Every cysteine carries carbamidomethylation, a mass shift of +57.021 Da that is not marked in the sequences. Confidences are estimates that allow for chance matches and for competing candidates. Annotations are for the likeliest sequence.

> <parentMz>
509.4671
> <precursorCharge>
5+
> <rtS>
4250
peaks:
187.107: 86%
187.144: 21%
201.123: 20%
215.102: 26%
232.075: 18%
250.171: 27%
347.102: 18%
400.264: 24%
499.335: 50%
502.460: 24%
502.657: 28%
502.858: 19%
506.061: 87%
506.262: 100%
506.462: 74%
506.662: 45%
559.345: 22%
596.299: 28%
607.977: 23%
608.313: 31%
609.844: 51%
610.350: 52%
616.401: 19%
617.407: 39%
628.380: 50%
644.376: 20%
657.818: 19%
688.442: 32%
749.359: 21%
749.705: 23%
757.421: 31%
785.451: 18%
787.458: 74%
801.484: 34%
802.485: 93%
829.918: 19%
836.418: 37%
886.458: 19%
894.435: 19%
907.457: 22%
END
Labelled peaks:
y3+ 400.264
y4+ 499.335
y4++ 250.171
y5+ 628.380
y6+ 757.421
y7+ 886.458
y15+++ 607.977
b15+++ 596.299
parent-NH3^5 506.061
parent-NH3^5 13C 506.262
parent-NH3^5 13C2 506.462
parent-NH3^5 13C3 506.662
y15+++ 13C 608.313
Leading candidate: KGLFFEHDLRGQTQEEEVRPK (prob. 90%)
Modified residues: none
Formula: C112H175N33O35
Mass error: +2.5 ppm
Share of listed intensity explained: 40%
Bond coverage: 6 of 20
Protein match: Protein CASC3 (CASC3, O15234)
Residues: 185-205
Residues the ladder does not order: K1-E6, H7-Q14, R19-K21

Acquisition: Sample species: Homo sapiens. Experimental condition: strain: HEK293T; material: cells. The peptides come from proteins digested with trypsin. Fragmentation used: HCD.